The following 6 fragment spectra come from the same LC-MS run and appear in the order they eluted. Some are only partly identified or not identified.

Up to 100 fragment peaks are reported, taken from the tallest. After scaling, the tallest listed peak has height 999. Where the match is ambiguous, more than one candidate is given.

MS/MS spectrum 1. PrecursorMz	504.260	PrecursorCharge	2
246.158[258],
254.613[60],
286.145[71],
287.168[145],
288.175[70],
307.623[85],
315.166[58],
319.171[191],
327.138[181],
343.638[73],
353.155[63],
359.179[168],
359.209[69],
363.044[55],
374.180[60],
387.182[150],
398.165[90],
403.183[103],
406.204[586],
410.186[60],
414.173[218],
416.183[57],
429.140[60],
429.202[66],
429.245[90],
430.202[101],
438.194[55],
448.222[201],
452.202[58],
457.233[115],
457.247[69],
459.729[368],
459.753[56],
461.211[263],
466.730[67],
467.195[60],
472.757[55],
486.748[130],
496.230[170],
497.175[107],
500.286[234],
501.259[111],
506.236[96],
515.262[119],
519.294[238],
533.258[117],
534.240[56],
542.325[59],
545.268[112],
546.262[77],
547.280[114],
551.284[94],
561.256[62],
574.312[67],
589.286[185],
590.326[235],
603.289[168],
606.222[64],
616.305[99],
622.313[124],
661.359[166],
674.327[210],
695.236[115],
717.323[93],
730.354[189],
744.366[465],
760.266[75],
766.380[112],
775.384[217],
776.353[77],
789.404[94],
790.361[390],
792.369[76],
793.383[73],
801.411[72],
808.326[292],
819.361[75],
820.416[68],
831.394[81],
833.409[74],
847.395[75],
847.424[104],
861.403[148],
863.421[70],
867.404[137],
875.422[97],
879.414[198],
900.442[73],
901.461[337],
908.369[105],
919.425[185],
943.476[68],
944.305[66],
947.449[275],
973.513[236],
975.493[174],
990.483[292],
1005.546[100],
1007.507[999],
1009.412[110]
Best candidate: none found

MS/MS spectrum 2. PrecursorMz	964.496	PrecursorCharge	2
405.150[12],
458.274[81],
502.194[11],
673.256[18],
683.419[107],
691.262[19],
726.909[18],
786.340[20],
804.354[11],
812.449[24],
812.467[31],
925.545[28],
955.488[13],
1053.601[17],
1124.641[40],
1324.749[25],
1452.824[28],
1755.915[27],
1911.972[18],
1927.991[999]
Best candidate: unassigned

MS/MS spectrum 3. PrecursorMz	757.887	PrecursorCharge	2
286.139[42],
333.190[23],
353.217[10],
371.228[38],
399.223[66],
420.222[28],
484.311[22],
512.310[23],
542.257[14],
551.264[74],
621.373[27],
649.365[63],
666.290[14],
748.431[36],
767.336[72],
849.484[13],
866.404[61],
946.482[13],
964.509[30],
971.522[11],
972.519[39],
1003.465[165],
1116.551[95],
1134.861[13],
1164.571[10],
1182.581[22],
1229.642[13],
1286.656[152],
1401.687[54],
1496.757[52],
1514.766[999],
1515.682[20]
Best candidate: no peptide assigned

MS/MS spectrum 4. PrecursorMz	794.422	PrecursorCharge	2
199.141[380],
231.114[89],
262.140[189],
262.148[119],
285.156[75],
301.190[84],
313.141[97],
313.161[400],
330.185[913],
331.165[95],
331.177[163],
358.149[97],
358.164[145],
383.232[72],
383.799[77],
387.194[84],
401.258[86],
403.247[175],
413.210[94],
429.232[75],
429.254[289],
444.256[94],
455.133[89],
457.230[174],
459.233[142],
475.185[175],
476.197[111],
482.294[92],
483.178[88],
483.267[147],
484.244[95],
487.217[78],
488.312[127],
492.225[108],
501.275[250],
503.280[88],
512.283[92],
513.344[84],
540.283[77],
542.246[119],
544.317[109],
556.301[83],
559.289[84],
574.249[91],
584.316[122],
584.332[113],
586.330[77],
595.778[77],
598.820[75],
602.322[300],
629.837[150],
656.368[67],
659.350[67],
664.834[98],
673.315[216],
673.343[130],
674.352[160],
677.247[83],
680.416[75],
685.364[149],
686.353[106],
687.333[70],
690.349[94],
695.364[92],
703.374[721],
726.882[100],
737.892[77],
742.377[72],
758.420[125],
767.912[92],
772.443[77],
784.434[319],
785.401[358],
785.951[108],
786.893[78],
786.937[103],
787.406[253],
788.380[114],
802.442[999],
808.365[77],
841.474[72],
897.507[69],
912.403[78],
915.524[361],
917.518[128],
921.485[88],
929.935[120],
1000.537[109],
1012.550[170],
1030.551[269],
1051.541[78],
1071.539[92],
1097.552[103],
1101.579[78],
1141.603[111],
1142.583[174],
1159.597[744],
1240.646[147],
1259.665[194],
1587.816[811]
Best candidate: unknown

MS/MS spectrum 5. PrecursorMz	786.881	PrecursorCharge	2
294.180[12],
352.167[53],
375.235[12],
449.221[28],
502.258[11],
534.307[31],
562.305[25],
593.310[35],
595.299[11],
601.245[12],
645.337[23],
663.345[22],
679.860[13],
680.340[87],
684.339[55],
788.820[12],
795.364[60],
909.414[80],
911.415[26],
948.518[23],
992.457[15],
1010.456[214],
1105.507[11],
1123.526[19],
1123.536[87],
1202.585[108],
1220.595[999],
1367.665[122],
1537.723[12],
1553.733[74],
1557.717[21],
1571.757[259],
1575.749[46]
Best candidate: unknown
Seems to contain ions of: FGFPLTNDSSMSLR, charge 2, m/z 786.38; its peaks: b3 352.167, y3 375.235, b4 449.221, b5 562.305, y5 593.310, y6 680.340, y7 795.364, y8 909.414, y9 1010.456, y10 1123.536, y11 1220.595, y12 1367.665

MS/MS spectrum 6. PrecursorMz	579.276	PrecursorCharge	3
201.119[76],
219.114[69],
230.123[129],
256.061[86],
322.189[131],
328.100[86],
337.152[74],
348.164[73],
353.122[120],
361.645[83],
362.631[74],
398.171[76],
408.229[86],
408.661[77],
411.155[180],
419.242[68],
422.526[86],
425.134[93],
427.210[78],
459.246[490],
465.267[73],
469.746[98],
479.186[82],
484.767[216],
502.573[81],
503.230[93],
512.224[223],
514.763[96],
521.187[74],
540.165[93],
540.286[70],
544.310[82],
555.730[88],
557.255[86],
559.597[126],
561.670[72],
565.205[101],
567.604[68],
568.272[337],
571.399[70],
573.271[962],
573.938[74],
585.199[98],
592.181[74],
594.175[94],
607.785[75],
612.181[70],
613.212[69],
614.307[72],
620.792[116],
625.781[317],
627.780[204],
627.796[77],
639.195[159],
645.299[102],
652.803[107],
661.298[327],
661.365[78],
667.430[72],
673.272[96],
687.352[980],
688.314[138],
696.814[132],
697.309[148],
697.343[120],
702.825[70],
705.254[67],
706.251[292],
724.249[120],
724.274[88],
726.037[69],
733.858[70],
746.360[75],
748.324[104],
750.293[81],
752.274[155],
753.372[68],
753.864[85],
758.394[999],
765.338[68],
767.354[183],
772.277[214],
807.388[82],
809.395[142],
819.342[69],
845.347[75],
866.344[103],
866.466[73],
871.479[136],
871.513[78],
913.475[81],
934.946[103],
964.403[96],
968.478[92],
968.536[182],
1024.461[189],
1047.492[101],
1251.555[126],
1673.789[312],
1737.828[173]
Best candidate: unidentified

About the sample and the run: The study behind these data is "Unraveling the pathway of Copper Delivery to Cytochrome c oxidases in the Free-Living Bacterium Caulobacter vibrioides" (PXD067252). Taxon: Caulobacter vibrioides NA1000. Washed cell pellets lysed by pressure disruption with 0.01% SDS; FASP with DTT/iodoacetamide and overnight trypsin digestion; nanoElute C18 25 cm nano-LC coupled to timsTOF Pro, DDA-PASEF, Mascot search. Conditions of this sample: strain: NA1000; material: whole cells. For digestion, trypsin was used. Instrument for these spectra: timsTOF Pro.